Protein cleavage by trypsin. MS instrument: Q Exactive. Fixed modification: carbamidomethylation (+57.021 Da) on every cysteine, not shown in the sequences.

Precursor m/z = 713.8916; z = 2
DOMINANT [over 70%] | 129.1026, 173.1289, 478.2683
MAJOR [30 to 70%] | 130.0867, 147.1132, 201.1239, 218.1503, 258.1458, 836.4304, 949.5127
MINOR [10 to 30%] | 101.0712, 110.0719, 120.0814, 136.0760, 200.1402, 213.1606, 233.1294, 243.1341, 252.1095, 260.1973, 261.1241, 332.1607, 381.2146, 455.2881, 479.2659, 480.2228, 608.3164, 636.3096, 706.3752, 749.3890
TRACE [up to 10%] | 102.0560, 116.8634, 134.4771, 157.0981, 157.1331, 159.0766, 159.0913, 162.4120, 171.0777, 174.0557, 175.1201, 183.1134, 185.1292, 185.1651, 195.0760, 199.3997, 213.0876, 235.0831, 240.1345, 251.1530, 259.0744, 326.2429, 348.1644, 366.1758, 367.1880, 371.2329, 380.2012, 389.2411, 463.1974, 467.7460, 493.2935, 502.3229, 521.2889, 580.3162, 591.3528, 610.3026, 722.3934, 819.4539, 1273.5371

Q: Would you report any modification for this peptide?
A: No.

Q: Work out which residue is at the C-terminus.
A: It is lysine (K).

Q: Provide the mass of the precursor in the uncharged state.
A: M = (m/z − 1.00728) × 2 = 1425.769 Da.

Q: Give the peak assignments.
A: imm(H) 110.0719; y1-H2O 129.1026; y1-NH3 130.0867; imm(Y) 136.0760; y1 147.1132; internal-VG 157.0981; a2 173.1289; b2-H2O 183.1134; y2-H2O 200.1402; b2 201.1239; y2 218.1503; internal-PY-CO 233.1294; b3-H2O 240.1345; internal-HI 251.1530; internal-NH 252.1095; b3 258.1458; internal-PY 261.1241; internal-PYA 332.1607; internal-HID 366.1758; y3 381.2146; y4 478.2683; internal-HIDI 479.2659; internal-NHID 480.2228; y5 591.3528; b6 608.3164; y6 706.3752; b8 836.4304; b9 949.5127

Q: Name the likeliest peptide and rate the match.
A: TVGVNHIDIPYAK
Reliability: 0.99

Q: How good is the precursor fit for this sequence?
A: With a calculated m/z of 713.8881, the error comes to +4.9 ppm.

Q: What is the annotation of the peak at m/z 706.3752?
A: m/z 706.3752 is due to y6, that is, the last 6 residues (DIPYAK), charge 1+.

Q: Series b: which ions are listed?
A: b2, b3, b6, b8 and b9.

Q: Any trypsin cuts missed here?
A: Count: 0.